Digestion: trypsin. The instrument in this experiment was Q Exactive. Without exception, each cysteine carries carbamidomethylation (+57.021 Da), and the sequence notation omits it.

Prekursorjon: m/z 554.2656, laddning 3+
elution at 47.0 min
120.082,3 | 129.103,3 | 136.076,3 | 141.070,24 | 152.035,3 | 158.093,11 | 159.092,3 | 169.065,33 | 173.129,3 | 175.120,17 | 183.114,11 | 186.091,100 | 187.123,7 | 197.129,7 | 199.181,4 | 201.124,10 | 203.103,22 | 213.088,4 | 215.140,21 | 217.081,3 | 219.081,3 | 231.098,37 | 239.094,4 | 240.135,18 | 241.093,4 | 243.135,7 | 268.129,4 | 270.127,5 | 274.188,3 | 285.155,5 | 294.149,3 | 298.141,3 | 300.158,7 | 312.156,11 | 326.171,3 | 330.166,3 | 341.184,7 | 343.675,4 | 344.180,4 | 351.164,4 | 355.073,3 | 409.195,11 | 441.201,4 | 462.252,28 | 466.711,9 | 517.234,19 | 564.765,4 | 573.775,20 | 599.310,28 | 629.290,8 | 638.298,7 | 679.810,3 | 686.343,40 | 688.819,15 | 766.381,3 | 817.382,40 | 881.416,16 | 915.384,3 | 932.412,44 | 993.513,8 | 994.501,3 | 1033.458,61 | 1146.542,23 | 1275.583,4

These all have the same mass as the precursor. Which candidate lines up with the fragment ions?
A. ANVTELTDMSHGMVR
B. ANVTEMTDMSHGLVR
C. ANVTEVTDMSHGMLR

Option A. Per candidate, the matched b and y ions number 20 for A, 9 for B and 8 for C.

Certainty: very strong
Fragment ions: a2 at 158.093, int. VT-CO at 173.129, y1 at 175.120, int. VT-H2O at 183.114, b2 at 186.091, int. LT-H2O at 197.129, int. VT at 201.124, int. TE-CO at 203.103, int. TE-H2O at 213.088, int. LT at 215.140, int. TD at 217.081, int. MS at 219.081, int. TE at 231.098, int. EL at 243.135, b3-NH3 at 268.129, y2 at 274.188, b3 at 285.155, y5(2+) at 300.158, int. VTE-H2O at 312.156, int. VTE at 330.166, y6(2+) at 343.675, y7(2+) at 409.195, y4 at 462.252, y8(2+) at 466.711, y9(2+) at 517.234, y10-H2O(2+) at 564.765, y10(2+) at 573.775, y5 at 599.310, y11-H2O(2+) at 629.290, y11(2+) at 638.298, y12-H2O(2+) at 679.810, y6 at 686.343, y12(2+) at 688.819, y7 at 817.382, y8-NH3 at 915.384, y8 at 932.412, y9 at 1033.458, y10 at 1146.542, y11 at 1275.583